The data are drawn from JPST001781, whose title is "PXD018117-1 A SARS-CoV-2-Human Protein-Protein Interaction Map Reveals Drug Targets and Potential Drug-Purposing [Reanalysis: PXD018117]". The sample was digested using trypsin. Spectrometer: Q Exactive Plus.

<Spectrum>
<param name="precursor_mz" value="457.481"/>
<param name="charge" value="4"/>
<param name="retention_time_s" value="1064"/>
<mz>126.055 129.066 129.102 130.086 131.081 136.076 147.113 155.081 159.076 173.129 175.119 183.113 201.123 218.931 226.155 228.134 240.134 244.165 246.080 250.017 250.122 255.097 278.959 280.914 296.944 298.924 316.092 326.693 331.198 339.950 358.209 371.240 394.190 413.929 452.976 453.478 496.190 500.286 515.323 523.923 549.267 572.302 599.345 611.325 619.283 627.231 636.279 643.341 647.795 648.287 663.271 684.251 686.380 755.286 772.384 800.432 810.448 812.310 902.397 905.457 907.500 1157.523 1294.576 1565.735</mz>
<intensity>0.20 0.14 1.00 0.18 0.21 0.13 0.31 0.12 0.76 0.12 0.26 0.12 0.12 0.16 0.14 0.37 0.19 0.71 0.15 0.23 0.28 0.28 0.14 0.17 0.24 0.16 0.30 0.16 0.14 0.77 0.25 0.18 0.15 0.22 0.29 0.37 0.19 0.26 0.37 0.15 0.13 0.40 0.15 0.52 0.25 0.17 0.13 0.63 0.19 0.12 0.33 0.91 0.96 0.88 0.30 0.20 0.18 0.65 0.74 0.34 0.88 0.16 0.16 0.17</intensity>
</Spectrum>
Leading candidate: EKFREDDPSAHLASPK
Confidence in the match: 0.99
Modified residues: none
Formula: C79H123N23O27
Calculated mass: 1825.8959 Da
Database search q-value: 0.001
Measured neutral mass: 1825.895 Da
Residues whose order the peaks leave open: E1-K2, F3-D7, S9-A10, L12-A13
Assignments: y1-H2O at 129.102; y1-NH3 at 130.086; y1 at 147.113; y2-H2O at 226.155; b2-H2O at 240.134; y2 at 244.165; y6^2 at 326.693; y3 at 331.198; b6-H2O^2 at 394.190; p-H2O^4 at 452.976; y5 at 515.323; y14^3 at 523.923; b11-H2O^2 at 647.795; b11-NH3^2 at 648.287; y8 at 810.448; b7-H2O at 902.397; y9 at 907.500; b10-H2O at 1157.523; b11-H2O at 1294.576; b14-H2O at 1565.735